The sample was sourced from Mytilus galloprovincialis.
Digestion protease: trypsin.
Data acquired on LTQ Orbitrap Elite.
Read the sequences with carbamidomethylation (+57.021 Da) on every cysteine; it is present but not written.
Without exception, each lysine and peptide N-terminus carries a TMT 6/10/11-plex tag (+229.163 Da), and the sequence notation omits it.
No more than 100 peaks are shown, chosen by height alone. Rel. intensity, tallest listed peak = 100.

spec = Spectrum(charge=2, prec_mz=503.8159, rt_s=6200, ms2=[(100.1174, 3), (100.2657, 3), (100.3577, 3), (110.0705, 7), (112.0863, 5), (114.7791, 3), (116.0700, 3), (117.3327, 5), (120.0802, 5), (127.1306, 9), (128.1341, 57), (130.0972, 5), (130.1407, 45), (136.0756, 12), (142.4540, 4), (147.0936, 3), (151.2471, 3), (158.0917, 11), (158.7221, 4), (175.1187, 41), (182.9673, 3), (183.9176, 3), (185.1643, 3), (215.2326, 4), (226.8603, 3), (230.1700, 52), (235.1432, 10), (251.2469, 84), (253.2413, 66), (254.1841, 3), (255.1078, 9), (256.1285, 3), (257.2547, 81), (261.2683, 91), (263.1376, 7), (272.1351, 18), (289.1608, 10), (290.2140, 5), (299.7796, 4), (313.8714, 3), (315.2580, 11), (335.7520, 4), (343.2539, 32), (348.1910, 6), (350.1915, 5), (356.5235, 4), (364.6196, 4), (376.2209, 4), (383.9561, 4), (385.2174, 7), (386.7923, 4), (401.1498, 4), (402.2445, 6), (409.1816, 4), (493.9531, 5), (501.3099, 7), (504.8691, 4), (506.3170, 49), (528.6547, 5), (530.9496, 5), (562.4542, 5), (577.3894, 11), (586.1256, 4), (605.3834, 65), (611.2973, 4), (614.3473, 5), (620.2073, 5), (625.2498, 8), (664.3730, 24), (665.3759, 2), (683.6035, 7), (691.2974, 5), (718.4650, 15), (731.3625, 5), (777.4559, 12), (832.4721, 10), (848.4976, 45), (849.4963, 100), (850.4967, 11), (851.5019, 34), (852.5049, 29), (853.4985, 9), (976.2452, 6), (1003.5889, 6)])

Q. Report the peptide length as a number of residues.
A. 7 residues.

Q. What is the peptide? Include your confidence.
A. LYVLGGR
Confidence: 90%
Other candidates: none close

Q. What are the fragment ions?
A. 605.3834 b3, 128.1341 reporter, 230.1700 cleaved tag, 506.3170 b2, 130.1407 reporter, 175.1187 y1, 343.2539 b1, 664.3730 y6, 272.1351 y3-NH3, 718.4650 b4, 136.0756 imm. Y, 577.3894 a3, 315.2580 a1, 158.0917 y1-NH3, 289.1608 y3, 127.1306 reporter, 385.2174 y4-NH3, 501.3099 y5, 402.2445 y4, 112.0863 imm. R-NH3, 376.2209 int. YVL, 665.3759 y6 iso1

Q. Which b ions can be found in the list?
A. b1, b2, b3 and b4.

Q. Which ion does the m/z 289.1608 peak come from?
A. The signal at m/z 289.1608 corresponds to y3, namely the last 3 residues (GGR), charge 1+.

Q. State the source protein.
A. Attractin/MKLN-like beta-propeller domain-containing protein (MGAL_10B032106, A0A8B6GL91), residues 174 to 180.

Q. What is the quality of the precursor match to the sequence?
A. The calculated m/z comes out at 503.8160, for an error of -0.2 ppm.